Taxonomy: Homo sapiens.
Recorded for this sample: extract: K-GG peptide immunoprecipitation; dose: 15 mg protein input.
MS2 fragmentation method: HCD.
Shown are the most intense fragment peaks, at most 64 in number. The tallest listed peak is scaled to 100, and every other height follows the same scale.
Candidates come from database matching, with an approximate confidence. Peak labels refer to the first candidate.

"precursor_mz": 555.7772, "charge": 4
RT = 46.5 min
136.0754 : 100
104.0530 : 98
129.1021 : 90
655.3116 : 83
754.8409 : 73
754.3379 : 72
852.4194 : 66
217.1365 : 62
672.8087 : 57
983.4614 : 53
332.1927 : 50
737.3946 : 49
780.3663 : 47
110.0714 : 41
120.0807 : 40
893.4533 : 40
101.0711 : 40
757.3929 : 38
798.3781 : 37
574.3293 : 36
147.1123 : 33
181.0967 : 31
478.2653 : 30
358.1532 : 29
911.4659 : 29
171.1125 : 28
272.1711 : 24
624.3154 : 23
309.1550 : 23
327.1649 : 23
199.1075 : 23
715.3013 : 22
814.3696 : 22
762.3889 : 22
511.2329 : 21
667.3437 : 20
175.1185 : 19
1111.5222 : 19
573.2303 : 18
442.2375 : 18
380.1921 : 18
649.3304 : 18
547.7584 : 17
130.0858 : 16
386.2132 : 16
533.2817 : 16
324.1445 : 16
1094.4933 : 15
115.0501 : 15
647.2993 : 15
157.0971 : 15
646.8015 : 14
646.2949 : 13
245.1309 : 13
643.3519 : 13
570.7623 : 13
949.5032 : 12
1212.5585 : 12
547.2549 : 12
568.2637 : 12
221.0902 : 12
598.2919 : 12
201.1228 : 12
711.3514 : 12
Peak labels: immonium Q = 101.0711; immonium M = 104.0530; immonium H = 110.0714; immonium Y = 136.0754; a2 = 217.1365; b2 = 245.1309; internal-LEH = 380.1921; b4 = 511.2329; y9-NH3^2 = 547.7584; y10-NH3^2 = 598.2919; b5 = 624.3154; b6 = 711.3514; b7-H2O = 780.3663; b7 = 798.3781; b8-H2O = 893.4533; b8 = 911.4659
Peptide: MLEHLSSLPTQ[Deamidated]MDYKGQKL 30% or MLEHLSSLPTQMDYKGQKL selected as M+1 30% or MLEHLSSLPTQMDYKGQ[Deamidated]KL 30%
Protein: Signal peptidase complex subunit 1 (SPCS1, Q9Y6A9); Position in protein: 68-86; Organism: Homo sapiens; Observed mass: 2219.080 Da